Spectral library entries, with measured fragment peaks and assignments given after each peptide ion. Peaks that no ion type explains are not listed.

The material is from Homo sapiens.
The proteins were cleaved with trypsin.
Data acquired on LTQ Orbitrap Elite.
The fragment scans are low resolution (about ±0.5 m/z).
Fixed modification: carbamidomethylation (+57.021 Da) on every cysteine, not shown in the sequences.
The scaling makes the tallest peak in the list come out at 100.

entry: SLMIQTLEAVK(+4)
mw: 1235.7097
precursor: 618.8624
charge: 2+
mzs: [445.3,450.2,509.9,609.6,664.3,792.5,905.5,1036.6,1086.5]
intensities: [13,14,15,100,14,29,14,19,40]
annotation: ["b4","y4","y9-H2O²⁺","p-H2O²⁺","y6","y7","y8","y9","b10"]
Confidence in the match: 99%